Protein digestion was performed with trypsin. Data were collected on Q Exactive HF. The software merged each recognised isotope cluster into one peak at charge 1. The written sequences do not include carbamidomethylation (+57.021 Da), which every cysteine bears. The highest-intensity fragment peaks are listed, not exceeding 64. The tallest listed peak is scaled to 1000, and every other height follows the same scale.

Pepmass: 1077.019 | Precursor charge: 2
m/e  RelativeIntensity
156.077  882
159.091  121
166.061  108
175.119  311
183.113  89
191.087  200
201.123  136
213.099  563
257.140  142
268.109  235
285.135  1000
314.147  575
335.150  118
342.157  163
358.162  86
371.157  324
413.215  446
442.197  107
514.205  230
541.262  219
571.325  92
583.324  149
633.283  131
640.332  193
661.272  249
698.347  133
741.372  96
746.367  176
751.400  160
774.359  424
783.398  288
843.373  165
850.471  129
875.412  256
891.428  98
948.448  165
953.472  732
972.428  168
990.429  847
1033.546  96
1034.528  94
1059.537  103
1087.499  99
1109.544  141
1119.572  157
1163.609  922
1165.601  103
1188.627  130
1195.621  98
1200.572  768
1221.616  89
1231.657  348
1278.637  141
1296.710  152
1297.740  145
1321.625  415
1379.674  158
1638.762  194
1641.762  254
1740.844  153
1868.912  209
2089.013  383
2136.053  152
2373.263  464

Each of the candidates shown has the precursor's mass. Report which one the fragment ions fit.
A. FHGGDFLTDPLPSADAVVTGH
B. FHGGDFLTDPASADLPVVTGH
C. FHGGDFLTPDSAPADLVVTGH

Option A, FHGGDFLTDPLPSADAVVTGH.

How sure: 99%
Explained peaks: 285.135 b2 | 1163.609 y12 | 156.077 y1 | 990.429 b9 | 1200.572 b11 | 953.472 y10 | 314.147 y3 | 213.099 y2 | 413.215 y4 | 774.359 b7 | 371.157 int PSAD | 875.412 b8 | 1641.762 b16 | 661.272 b6 | 514.205 b5 | 541.262 int PSADAV | 1868.912 y19 | 746.367 a7 | 972.428 b9-H2O | 342.157 b3 | 1379.674 y14 | 1740.844 b17 | 583.324 y6 | 257.140 a2 | 1278.637 y13 | 201.123 int VT | 698.347 y7 | 633.283 a6 | 442.197 int PSADA | 1087.499 b10 | 183.113 int VT-H2O